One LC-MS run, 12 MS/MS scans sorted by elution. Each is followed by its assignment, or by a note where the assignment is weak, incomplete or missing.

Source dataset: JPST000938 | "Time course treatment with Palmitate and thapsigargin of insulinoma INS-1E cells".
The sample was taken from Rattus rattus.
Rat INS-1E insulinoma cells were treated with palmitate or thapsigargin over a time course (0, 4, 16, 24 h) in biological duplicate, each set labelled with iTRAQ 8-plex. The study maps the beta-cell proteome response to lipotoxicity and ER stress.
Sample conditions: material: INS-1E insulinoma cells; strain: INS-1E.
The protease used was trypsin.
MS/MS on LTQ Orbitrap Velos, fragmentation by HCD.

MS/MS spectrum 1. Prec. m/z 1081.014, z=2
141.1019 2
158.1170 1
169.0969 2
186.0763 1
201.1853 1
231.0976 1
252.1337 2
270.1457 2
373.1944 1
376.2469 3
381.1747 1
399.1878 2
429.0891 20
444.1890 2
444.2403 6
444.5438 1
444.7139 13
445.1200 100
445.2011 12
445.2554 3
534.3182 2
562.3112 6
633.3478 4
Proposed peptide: [+304.2054]-AGEAPTENPAPATEQSSAE - tentative
Marked peaks: b(1) = 376.2469, b(3) = 562.3112, b(4) = 633.3478, a(3) = 534.3182

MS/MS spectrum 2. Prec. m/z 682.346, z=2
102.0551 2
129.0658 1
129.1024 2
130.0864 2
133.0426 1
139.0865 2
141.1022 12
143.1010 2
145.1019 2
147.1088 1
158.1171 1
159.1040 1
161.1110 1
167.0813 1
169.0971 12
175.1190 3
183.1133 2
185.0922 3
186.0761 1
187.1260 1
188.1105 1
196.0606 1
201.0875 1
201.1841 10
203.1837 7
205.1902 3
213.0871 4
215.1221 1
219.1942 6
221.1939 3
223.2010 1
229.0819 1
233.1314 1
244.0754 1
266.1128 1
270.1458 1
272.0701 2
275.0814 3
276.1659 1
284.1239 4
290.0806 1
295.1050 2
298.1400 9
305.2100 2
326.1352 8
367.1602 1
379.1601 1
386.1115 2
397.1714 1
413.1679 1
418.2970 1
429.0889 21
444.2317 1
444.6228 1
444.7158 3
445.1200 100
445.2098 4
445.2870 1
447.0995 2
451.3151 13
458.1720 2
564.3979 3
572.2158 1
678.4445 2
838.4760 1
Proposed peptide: [+42.0106]-ADPAEC[+57.0215]NIK[+304.2054] - fairly confident
Marked peaks: y(1) = 451.3151, y(2) = 564.3979, y(3) = 678.4445, y(4) = 838.4760, b(2) = 229.0819, b(3) = 326.1352, b(4) = 397.1714, b(4)-18 = 379.1601, a(2) = 201.0875, a(3) = 298.1400, E immonium = 102.0551, C(cam) immonium = 133.0426, cleaved tag = 305.2100

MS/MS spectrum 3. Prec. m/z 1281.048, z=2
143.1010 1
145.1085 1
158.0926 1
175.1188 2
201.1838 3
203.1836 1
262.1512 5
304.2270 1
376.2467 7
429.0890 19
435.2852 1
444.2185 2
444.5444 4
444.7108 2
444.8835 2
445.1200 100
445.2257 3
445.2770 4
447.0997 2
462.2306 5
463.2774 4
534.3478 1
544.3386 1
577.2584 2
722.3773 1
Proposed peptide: [+304.2054]-ASVC[+57.0215]AEAYNPDEEEDDAESR - fairly confident
Marked peaks: y(1) = 175.1188, y(2) = 262.1512, y(4) = 462.2306, y(5) = 577.2584, b(1) = 376.2467, b(2) = 463.2774, b(4) = 722.3773, y(1)-17 = 158.0926, y(4)-18 = 444.2185, b(2)-18 = 445.2770, b(3)-18 = 544.3386, a(2) = 435.2852, a(3) = 534.3478

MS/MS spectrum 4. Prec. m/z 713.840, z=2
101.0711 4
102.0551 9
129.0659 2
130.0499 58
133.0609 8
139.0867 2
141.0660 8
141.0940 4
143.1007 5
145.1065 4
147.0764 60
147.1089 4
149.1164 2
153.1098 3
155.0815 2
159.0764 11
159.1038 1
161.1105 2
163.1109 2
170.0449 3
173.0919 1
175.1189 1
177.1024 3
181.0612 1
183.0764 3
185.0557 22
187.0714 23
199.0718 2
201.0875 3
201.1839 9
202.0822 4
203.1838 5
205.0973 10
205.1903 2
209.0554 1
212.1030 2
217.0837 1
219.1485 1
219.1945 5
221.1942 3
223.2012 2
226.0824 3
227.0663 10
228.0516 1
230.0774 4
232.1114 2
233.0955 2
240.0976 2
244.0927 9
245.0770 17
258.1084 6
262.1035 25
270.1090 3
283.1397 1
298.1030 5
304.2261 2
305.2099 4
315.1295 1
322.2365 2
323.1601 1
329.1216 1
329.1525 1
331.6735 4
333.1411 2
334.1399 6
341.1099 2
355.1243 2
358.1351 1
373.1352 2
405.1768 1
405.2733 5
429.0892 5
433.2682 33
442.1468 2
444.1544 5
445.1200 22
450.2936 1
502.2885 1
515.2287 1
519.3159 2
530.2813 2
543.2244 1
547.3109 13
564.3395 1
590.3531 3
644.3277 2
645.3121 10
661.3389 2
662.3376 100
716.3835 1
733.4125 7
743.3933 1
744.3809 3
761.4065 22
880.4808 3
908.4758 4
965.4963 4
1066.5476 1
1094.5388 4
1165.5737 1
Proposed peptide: [+304.2054]-QNDVFGEADQ - confident
Marked peaks: y(1) = 147.0764, y(2) = 262.1035, y(3) = 333.1411, b(1) = 433.2682, b(2) = 547.3109, b(3) = 662.3376, b(4) = 761.4065, b(5) = 908.4758, b(6) = 965.4963, b(7) = 1094.5388, b(8) = 1165.5737, y(1)-18 = 129.0659, y(1)-17 = 130.0499, y(2)-18 = 244.0927, y(2)-17 = 245.0770, y(3)-18 = 315.1295, b(2)-17 = 530.2813, b(3)-18 = 644.3277, b(3)-17 = 645.3121, b(4)-18 = 743.3933, b(4)-17 = 744.3809, a(1) = 405.2733, a(2) = 519.3159, a(4) = 733.4125, a(5) = 880.4808, a(7) = 1066.5476, GE-28 internal = 159.0764, EA-28 internal = 173.0919, FG-28 internal = 177.1024, EA-18 internal = 183.0764, GE internal = 187.0714, EA internal = 201.0875, ND-28 internal = 202.0822, FG internal = 205.0973, ND internal = 230.0774, GEA-18 internal = 240.0976, GEA internal = 258.1084, FGE internal = 334.1399, GEAD internal = 373.1352, FGEA internal = 405.1768, Q immonium = 101.0711, E immonium = 102.0551, cleaved tag = 305.2099

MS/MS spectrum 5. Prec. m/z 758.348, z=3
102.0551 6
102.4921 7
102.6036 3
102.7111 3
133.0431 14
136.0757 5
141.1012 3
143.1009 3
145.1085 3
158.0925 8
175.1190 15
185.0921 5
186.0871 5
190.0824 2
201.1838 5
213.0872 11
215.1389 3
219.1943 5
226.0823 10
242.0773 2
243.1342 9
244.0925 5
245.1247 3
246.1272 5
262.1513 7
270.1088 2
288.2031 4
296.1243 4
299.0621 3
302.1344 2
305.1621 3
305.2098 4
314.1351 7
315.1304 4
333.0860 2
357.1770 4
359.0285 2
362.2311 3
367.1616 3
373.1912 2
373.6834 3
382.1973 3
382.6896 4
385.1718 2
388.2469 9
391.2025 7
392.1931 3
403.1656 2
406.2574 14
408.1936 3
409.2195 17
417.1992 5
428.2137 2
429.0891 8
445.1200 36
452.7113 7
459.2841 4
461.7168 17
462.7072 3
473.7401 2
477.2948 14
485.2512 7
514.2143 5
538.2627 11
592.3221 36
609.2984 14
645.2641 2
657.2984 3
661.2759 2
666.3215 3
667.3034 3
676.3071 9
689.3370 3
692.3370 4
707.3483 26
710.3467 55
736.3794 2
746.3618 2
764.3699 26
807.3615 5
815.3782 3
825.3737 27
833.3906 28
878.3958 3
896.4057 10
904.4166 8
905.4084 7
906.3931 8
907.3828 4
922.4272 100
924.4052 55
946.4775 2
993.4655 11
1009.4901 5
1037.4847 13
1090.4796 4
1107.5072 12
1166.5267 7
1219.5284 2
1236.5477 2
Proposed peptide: [+304.2054]-TADDGC[+57.0215]LENAPDTAEFSR - confident
Marked peaks: y(1) = 175.1190, y(2) = 262.1513, y(3) = 409.2195, y(4) = 538.2627, y(5) = 609.2984, y(6) = 710.3467, y(7) = 825.3737, y(8) = 922.4272, y(8)^2 = 461.7168, y(9) = 993.4655, y(10) = 1107.5072, y(11) = 1236.5477, b(1) = 406.2574, b(2) = 477.2948, b(3) = 592.3221, b(4) = 707.3483, b(5) = 764.3699, b(6) = 924.4052, b(7) = 1037.4847, b(8) = 1166.5267, y(1)-17 = 158.0925, y(2)-17 = 245.1247, y(3)-18 = 391.2025, y(3)-17 = 392.1931, y(6)-18 = 692.3370, y(7)-18 = 807.3615, y(8)-18 = 904.4166, y(8)-17 = 905.4084, y(8)-18^2 = 452.7113, y(10)-17 = 1090.4796, y(11)-17 = 1219.5284, y(12)-18^2 = 666.3215, b(2)-18 = 459.2841, b(4)-18 = 689.3370, b(5)-18 = 746.3618, b(6)-18 = 906.3931, a(5) = 736.3794, a(6) = 896.4057, a(7) = 1009.4901, PD-28 internal = 185.0921, NA internal = 186.0871, PD internal = 213.0872, LE-28 internal = 215.1389, EN-18 internal = 226.0823, LE internal = 243.1342, EN internal = 244.0925, PDT-18 internal = 296.1243, TAE internal = 302.1344, PDT internal = 314.1351, ENA internal = 315.1304, DGC[+57.0215] internal = 333.0860, LEN internal = 357.1770, APDT internal = 385.1718, C[+57.0215]LE internal = 403.1656, LENA internal = 428.2137, PDTAE internal = 514.2143, PDTAEF internal = 661.2759, E immonium = 102.0551, C(cam) immonium = 133.0431, cleaved tag = 305.2098, b(6)-18 isotope = 907.3828

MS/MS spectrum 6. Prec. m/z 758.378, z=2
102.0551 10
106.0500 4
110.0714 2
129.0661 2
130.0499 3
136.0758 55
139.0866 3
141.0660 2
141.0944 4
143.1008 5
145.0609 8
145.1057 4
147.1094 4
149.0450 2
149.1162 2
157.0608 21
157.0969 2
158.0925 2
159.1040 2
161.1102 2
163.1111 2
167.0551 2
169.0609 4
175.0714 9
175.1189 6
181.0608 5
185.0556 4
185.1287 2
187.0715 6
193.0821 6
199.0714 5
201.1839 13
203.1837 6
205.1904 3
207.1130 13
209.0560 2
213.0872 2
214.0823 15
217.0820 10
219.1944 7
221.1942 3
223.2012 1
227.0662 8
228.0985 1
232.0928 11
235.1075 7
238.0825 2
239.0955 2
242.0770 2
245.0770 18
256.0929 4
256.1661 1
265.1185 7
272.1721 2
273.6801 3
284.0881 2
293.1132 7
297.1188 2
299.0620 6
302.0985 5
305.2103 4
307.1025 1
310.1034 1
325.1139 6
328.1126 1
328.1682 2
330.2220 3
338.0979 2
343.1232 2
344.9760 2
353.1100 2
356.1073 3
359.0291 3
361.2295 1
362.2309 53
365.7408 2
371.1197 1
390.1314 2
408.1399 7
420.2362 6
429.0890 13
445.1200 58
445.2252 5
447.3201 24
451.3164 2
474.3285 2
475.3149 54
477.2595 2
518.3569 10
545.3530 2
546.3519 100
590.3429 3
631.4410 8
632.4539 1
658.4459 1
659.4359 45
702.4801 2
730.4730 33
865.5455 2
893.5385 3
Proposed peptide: [+304.2054]-GIAIAYEDEGSS - confident
Marked peaks: y(1) = 106.0500, y(2) = 193.0821, b(1) = 362.2309, b(2) = 475.3149, b(3) = 546.3519, b(4) = 659.4359, b(5) = 730.4730, b(6) = 893.5385, y(2)-18 = 175.0714, y(3)-18 = 232.0928, a(2) = 447.3201, a(3) = 518.3569, a(4) = 631.4410, a(5) = 702.4801, a(6) = 865.5455, GS internal = 145.0609, EG-18 internal = 169.0609, IA internal = 185.1287, EG internal = 187.0715, AY-28 internal = 207.1130, ED-28 internal = 217.0820, ED-18 internal = 227.0662, AY internal = 235.1075, ED internal = 245.0770, AIA internal = 256.1661, YE-28 internal = 265.1185, DEG-18 internal = 284.0881, YE internal = 293.1132, DEG internal = 302.0985, YED-18 internal = 390.1314, YED internal = 408.1399, E immonium = 102.0551, Y immonium = 136.0758, cleaved tag = 305.2103, a(4) isotope = 632.4539

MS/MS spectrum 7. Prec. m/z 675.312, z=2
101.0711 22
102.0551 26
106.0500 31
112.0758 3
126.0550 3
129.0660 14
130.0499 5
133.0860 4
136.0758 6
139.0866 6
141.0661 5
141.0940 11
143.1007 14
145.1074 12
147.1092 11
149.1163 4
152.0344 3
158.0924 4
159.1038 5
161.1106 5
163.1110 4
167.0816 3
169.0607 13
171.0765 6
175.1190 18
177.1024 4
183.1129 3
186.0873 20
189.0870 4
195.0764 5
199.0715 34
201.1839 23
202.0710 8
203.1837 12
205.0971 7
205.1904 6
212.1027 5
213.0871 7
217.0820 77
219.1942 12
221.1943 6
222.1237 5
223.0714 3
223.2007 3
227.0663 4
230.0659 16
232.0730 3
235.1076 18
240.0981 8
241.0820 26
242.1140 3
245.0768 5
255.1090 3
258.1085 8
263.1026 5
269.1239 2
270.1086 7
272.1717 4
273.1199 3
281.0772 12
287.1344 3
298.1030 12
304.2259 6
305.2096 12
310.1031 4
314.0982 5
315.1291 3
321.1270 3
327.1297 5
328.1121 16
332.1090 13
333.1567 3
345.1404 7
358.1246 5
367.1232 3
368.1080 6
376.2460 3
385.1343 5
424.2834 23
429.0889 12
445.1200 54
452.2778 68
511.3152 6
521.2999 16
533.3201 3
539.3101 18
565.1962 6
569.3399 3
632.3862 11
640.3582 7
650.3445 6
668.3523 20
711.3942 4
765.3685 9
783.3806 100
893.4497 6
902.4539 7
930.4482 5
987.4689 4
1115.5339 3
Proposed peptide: [+304.2054]-FSEDFGQES - confident
Marked peaks: y(1) = 106.0500, b(1) = 452.2778, b(2) = 539.3101, b(3) = 668.3523, b(4) = 783.3806, b(5) = 930.4482, b(6) = 987.4689, b(7) = 1115.5339, y(2)-18 = 217.0820, y(3)-18 = 345.1404, b(2)-18 = 521.2999, b(3)-18 = 650.3445, b(4)-18 = 765.3685, a(1) = 424.2834, a(2) = 511.3152, a(3) = 640.3582, a(5) = 902.4539, SED-18 internal = 314.0982, GQE internal = 315.1291, SED internal = 332.1090, FGQ internal = 333.1567, Q immonium = 101.0711, E immonium = 102.0551, cleaved tag = 305.2096

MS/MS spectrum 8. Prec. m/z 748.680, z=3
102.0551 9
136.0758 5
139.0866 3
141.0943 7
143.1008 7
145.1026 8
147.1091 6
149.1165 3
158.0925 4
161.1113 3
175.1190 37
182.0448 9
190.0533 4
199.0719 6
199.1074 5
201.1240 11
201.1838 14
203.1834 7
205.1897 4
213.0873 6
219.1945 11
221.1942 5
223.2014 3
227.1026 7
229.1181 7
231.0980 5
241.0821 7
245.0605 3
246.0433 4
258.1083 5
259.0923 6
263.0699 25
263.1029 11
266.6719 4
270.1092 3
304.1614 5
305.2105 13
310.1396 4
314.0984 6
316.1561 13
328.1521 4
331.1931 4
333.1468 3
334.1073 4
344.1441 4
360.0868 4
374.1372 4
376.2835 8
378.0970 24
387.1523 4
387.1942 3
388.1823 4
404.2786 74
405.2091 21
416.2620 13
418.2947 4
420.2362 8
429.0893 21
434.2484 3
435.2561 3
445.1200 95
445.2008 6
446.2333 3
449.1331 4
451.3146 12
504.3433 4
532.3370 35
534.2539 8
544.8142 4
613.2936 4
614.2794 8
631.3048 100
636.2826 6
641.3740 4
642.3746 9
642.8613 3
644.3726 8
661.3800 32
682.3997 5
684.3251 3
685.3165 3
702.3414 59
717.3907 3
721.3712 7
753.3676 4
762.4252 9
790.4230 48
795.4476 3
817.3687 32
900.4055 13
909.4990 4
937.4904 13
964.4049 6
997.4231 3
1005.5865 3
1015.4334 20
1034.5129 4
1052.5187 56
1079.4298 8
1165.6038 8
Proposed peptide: [+304.2054]-VQEEFDIDM[+15.9949]DAPETER - confident
Marked peaks: y(1) = 175.1190, y(2) = 304.1614, y(3) = 405.2091, y(4) = 534.2539, y(5) = 631.3048, y(5)^2 = 316.1561, y(6) = 702.3414, y(7) = 817.3687, y(8) = 964.4049, y(9) = 1079.4298, b(1) = 404.2786, b(2) = 532.3370, b(3) = 661.3800, b(4) = 790.4230, b(5) = 937.4904, b(6) = 1052.5187, b(7) = 1165.6038, y(1)-17 = 158.0925, y(3)-18 = 387.1942, y(3)-17 = 388.1823, y(5)-18 = 613.2936, y(5)-17 = 614.2794, y(6)-18 = 684.3251, y(6)-17 = 685.3165, y(8)-64 = 900.4055, y(9)-64 = 1015.4334, b(6)-18 = 1034.5129, a(1) = 376.2835, a(2) = 504.3433, a(4) = 762.4252, a(5) = 909.4990, PE-28 internal = 199.1074, DI-28 internal = 201.1240, ET-18 internal = 213.0873, PE internal = 227.1026, DI internal = 229.1181, ET internal = 231.0980, EE-18 internal = 241.0821, QE internal = 258.1083, EE internal = 259.0923, DM[+15.9949] internal = 263.0699, FD internal = 263.1029, PET-18 internal = 310.1396, PET internal = 328.1521, M[+15.9949]DA internal = 334.1073, DID internal = 344.1441, DM[+15.9949]D internal = 378.0970, QEE internal = 387.1523, DM[+15.9949]DA internal = 449.1331, E immonium = 102.0551, cleaved tag = 305.2105

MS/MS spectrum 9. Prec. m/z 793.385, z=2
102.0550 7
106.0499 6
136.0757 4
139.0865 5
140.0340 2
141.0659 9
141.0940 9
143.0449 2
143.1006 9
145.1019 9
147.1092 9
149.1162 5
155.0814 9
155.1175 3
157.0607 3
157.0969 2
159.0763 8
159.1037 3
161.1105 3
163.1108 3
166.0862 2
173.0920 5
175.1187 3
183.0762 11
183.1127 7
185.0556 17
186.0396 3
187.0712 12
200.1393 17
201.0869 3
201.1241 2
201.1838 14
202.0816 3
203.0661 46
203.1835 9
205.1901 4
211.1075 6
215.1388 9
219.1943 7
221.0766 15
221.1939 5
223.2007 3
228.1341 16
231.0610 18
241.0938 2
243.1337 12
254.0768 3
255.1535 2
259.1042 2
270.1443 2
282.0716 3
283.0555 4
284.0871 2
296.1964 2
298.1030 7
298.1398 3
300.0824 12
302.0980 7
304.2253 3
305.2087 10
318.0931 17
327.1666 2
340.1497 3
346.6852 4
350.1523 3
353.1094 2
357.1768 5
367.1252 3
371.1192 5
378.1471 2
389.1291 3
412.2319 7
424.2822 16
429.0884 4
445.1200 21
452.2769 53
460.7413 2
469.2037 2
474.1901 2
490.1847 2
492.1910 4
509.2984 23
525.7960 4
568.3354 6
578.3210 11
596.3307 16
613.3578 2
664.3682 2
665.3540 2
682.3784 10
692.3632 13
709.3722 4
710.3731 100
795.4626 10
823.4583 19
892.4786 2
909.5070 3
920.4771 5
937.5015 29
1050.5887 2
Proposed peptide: [+304.2054]-FGSNINLEADDS - confident
Marked peaks: y(1) = 106.0499, y(2) = 221.0766, b(1) = 452.2769, b(2) = 509.2984, b(3) = 596.3307, b(4) = 710.3731, b(5) = 823.4583, b(6) = 937.5015, b(7) = 1050.5887, y(2)-18 = 203.0661, y(3)-18 = 318.0931, y(4)-18 = 389.1291, b(3)-18 = 578.3210, b(4)-18 = 692.3632, b(6)-17 = 920.4771, a(1) = 424.2822, a(3) = 568.3354, a(4) = 682.3784, a(5) = 795.4626, a(6) = 909.5070, AD-28 internal = 159.0763, EA-28 internal = 173.0920, EA-18 internal = 183.0762, AD internal = 187.0712, NI-28 internal = 200.1393, EA internal = 201.0869, SN internal = 202.0816, LE-28 internal = 215.1388, NI internal = 228.1341, DD internal = 231.0610, GSN-18 internal = 241.0938, LE internal = 243.1337, GSN internal = 259.1042, ADD internal = 302.0980, NLE internal = 357.1768, E immonium = 102.0550, cleaved tag = 305.2087

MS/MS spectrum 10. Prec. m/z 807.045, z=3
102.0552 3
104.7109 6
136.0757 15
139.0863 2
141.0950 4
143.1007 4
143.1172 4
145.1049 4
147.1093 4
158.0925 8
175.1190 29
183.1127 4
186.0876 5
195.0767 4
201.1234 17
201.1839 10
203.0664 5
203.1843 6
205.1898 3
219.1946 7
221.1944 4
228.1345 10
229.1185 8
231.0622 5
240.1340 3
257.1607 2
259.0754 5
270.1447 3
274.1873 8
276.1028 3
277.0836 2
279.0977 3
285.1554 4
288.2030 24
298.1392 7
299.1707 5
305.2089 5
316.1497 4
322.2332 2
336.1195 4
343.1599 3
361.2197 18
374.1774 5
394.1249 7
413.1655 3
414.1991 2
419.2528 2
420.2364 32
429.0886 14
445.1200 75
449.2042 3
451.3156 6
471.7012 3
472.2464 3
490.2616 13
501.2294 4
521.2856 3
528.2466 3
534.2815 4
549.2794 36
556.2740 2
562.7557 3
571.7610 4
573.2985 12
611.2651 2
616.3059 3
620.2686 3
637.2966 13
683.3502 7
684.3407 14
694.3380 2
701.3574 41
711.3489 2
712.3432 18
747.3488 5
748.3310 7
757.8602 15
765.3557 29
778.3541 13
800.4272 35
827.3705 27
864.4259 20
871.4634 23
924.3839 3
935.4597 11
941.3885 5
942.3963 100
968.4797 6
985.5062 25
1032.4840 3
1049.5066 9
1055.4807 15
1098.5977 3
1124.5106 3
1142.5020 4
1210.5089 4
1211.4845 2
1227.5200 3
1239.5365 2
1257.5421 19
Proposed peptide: [+304.2054]-DEYDDLSDLNAVQM[+15.9949]ESVR - confident
Marked peaks: y(1) = 175.1190, y(2) = 274.1873, y(3) = 361.2197, y(4) = 490.2616, y(5) = 637.2966, y(6) = 765.3557, y(7) = 864.4259, y(8) = 935.4597, y(9) = 1049.5066, b(1) = 420.2364, b(2) = 549.2794, b(3) = 712.3432, b(4) = 827.3705, b(5) = 942.3963, b(6) = 1055.4807, b(7) = 1142.5020, b(8) = 1257.5421, y(1)-17 = 158.0925, y(2)-17 = 257.1607, y(4)-18 = 472.2464, y(5)-64 = 573.2985, y(5)-17 = 620.2686, y(6)-64 = 701.3574, y(6)-18 = 747.3488, y(6)-17 = 748.3310, y(6)-18^2 = 374.1774, y(7)-64 = 800.4272, y(8)-64 = 871.4634, y(9)-64 = 985.5062, y(9)-17 = 1032.4840, y(10)-64 = 1098.5977, b(3)-18 = 694.3380, b(5)-18 = 924.3839, b(7)-18 = 1124.5106, b(8)-18 = 1239.5365, a(2) = 521.2856, LS-18 internal = 183.1127, NA internal = 186.0876, LS internal = 201.1234, SD internal = 203.0664, LN internal = 228.1345, DL internal = 229.1185, DD internal = 231.0622, M[+15.9949]E-18 internal = 259.0754, QM[+15.9949] internal = 276.1028, M[+15.9949]E internal = 277.0836, YD internal = 279.0977, NAV internal = 285.1554, DLS-18 internal = 298.1392, LNA internal = 299.1707, DLS internal = 316.1497, DLN internal = 343.1599, YDD internal = 394.1249, DLNA internal = 414.1991, E immonium = 102.0552, Y immonium = 136.0757, cleaved tag = 305.2089

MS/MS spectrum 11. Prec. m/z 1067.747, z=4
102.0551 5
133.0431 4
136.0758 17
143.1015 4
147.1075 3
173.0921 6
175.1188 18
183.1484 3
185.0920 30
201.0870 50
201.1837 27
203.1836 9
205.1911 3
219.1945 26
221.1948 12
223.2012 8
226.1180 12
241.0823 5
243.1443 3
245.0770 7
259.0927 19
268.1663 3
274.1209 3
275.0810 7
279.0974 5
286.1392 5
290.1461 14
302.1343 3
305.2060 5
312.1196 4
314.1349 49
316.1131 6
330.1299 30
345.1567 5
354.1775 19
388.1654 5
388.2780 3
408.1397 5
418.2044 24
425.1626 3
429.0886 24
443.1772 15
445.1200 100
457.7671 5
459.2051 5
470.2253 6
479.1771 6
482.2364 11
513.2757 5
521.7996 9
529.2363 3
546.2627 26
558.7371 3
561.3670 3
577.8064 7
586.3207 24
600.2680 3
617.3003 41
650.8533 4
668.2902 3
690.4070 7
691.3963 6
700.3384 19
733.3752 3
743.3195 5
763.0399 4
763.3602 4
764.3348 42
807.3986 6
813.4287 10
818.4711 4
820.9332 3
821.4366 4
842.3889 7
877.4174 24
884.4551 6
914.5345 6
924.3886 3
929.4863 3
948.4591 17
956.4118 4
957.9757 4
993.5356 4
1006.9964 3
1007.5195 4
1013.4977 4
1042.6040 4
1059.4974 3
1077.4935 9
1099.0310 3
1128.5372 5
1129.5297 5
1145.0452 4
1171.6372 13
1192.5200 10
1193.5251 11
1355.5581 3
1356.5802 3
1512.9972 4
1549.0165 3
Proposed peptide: [+42.0106]-AAEEPQQQK[+304.2054]QEPLGSDSEGVNC[+57.0215]LAYDEAIM[+15.9949]AQQDR - confident
Marked peaks: y(1) = 175.1188, y(2) = 290.1461, y(3) = 418.2044, y(4) = 546.2627, y(5) = 617.3003, y(6) = 764.3348, y(7) = 877.4174, y(8) = 948.4591, y(9) = 1077.4935, y(10) = 1192.5200, b(2) = 185.0920, b(3) = 314.1349, b(4) = 443.1772, b(6) = 668.2902, b(11)^2 = 807.3986, y(4)-17 = 529.2363, y(5)-17 = 600.2680, y(6)-64 = 700.3384, y(7)-64 = 813.4287, y(8)-64 = 884.4551, y(9)-64 = 1013.4977, y(9)-18 = 1059.4974, y(10)-64 = 1128.5372, b(4)-18 = 425.1626, a(3) = 286.1392, PLG internal = 268.1663, AEE-18 internal = 312.1196, DEA internal = 316.1131, AEE internal = 330.1299, C[+57.0215]LA internal = 345.1567, PQQ internal = 354.1775, NC[+57.0215]L internal = 388.1654, YDE internal = 408.1397, NC[+57.0215]LA internal = 459.2051, PLGSD internal = 470.2253, AYDE internal = 479.1771, PQQQ internal = 482.2364, K[+304.2054]QE internal = 690.4070, QK[+304.2054]QE internal = 818.4711, PQQQK[+304.2054] internal = 914.5345, PQQQK[+304.2054]Q internal = 1042.6040, E immonium = 102.0551, C(cam) immonium = 133.0431, Y immonium = 136.0758, y(10)-64 isotope = 1129.5297, y(10) isotope = 1193.5251

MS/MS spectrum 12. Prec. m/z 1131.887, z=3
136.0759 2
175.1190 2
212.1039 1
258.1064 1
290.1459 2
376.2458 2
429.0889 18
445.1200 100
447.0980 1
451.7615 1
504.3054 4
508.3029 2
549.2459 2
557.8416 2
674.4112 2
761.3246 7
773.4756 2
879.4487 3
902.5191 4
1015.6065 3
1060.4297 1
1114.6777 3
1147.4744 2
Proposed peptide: [+304.2054]-QQLVELVAEQADLEQTFSPSDPDC[+57.0215]VDR - fairly confident
Marked peaks: y(1) = 175.1190, y(2) = 290.1459, y(4) = 549.2459, y(6) = 761.3246, y(9) = 1060.4297, y(10) = 1147.4744, b(3) = 674.4112, b(4) = 773.4756, b(5) = 902.5191, b(6) = 1015.6065, b(7) = 1114.6777